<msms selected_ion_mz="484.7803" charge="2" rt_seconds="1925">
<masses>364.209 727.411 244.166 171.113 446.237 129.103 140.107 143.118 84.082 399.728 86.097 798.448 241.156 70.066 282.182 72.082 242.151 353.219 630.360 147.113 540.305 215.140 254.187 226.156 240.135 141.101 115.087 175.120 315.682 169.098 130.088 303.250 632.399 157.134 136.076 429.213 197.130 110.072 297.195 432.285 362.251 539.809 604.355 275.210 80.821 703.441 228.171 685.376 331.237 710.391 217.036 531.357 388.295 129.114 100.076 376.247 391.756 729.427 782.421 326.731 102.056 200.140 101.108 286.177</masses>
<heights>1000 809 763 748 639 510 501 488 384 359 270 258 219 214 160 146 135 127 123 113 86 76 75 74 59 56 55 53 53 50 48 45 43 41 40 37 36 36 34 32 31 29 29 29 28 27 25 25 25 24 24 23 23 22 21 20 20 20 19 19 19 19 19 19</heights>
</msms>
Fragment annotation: 175.12 is y1 | 446.24 is y4 | 630.36 is y5 | 315.68 is y5 2+ | 727.41 is y6 | 364.21 is y6 2+ | 798.45 is y7 | 399.73 is y7 2+ | 171.11 is b2 | 242.15 is b3 | 429.21 is y4-NH3 | 710.39 is y6-NH3 | 143.12 is a2 | 141.10 is internal-AP-CO | 169.10 is internal-AP | 254.19 is internal-PK(+56.03)-CO | 282.18 is internal-PK(+56.03) | 353.22 is internal-APK(+56.03) | 70.07 is immonium P | 72.08 is immonium V | 129.11 is immonium R
Rank 1: AVAPK(+56.03)PSSR (strong)
Mods: propionylation on K5; Molecular formula: C42H73N13O13; Matched intensity: 58%; Bond coverage: 5 of 8; Order not fixed by the main ion series: A1-V2, P6-S8

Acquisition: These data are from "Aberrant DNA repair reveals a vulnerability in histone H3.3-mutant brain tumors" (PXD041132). Source species: Homo sapiens. Sample details: strain: U2OS; material: cells (histone gel bands from total extract). Protein cleavage by trypsin. MS/MS on Q Exactive HF, fragmentation by HCD.